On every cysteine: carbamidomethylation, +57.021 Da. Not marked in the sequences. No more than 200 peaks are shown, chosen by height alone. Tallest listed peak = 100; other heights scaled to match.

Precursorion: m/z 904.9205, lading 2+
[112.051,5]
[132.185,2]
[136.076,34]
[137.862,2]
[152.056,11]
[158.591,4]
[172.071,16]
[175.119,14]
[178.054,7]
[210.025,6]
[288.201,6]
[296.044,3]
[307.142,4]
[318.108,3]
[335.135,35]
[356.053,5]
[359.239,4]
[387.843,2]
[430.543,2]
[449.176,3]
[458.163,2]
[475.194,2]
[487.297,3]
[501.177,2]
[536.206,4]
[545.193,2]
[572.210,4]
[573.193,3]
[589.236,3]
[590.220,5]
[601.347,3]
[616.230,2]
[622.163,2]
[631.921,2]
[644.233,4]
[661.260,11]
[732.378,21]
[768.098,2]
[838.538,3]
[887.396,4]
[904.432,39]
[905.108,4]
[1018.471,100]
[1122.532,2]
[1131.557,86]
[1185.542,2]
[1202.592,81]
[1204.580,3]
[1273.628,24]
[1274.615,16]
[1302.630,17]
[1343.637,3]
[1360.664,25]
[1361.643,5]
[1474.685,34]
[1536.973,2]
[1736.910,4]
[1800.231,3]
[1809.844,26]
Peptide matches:
- NGYNSAALNGDMNQALR [99%]
Monoisotopic mass: 1807.8271 Da | Precursor error: -0.4 ppm | Bond coverage: 13 of 16 | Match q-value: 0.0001 | Order taken from the database: N1-G2, N9-D11
Matched peaks: [(136.076, "imm(Y)"), (172.071, "b2"), (175.119, "y1"), (288.201, "y2"), (307.142, "a3"), (318.108, "b3-NH3"), (335.135, "b3"), (359.239, "y3"), (449.176, "b4"), (487.297, "y4"), (536.206, "b5"), (589.236, "b6-H2O"), (590.220, "b6-NH3"), (601.347, "y5"), (661.260, "b7-NH3"), (732.378, "y6"), (887.396, "b9-H2O"), (1018.471, "y9"), (1131.557, "y10"), (1202.592, "y11"), (1273.628, "y12"), (1343.637, "y13-NH3"), (1360.664, "y13"), (1474.685, "y14")]

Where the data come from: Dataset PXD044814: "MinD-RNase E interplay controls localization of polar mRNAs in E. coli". The specimen is from Escherichia coli. Sample conditions: strain: chi1488 (minicell-producing); material: minicells (cell poles); extract: anti-GFP pull-down of MS2-GFP-bound RNA, on-bead tryptic digest. Digest: trypsin. Analysis was carried out on Q Exactive Plus. The software merged each recognised isotope cluster into one peak at charge 1.